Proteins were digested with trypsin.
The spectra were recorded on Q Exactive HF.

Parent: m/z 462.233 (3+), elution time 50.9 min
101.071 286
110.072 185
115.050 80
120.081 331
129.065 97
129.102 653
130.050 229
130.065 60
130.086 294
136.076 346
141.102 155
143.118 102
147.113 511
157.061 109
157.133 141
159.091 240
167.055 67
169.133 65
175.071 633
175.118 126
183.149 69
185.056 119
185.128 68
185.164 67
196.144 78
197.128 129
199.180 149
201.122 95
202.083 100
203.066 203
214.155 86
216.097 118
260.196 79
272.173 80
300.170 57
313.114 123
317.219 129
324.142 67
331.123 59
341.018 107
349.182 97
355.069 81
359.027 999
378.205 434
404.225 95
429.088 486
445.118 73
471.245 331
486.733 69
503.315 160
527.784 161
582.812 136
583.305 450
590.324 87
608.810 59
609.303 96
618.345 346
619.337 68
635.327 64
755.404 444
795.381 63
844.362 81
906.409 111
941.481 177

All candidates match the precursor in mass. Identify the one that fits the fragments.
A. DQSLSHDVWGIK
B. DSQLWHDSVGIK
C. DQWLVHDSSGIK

B. Compare the matched b and y ions: 8 for A, 13 for B and 4 for C.

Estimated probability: 0.99
Assigned peaks: 101.07 (imm Q), 110.07 (imm H), 129.10 (y1-H2O), 130.09 (y1-NH3), 147.11 (y1), 159.09 (imm W), 175.07 (a2), 185.06 (b2-H2O), 203.07 (b2), 216.10 (int SQ), 260.20 (y2), 272.17 (int LW-CO), 300.17 (int LW), 313.11 (b3-H2O), 317.22 (y3), 324.14 (int WH), 331.12 (b3), 378.21 (y7++), 471.25 (y8++), 503.32 (y5), 527.78 (y9++), 582.81 (y10-H2O++), 583.31 (y10-NH3++), 618.35 (y6), 635.33 (y11++), 755.40 (y7), 941.48 (y8)